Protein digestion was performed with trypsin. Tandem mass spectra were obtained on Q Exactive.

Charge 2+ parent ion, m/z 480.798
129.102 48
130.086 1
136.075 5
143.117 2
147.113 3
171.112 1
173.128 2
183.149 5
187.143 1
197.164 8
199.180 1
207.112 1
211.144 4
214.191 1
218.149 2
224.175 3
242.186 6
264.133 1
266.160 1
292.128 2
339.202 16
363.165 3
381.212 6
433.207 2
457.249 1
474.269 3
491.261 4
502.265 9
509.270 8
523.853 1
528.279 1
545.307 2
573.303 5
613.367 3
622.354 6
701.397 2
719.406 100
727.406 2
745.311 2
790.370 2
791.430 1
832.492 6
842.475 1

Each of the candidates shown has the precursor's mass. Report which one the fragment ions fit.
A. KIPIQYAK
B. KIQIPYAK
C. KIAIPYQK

Answer: A (KIPIQYAK). b and y ions matched: 8 for A, 6 for B and 4 for C.

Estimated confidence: confident, 99%
Peak labels: 129.10 is y1-H2O, 130.09 is y1-NH3, 136.08 is Y immonium, 147.11 is y1, 183.15 is int(IP-CO), 211.14 is int(IP), 214.19 is a2, 218.15 is y2, 224.18 is b2-H2O, 242.19 is b2, 264.13 is int(QY-CO), 292.13 is int(QY), 339.20 is int(PIQ), 363.17 is int(QYA), 381.21 is y3, 491.26 is y4-H2O, 502.27 is int(PIQY), 509.27 is y4, 573.30 is int(PIQYA), 622.35 is y5, 719.41 is y6, 832.49 is y7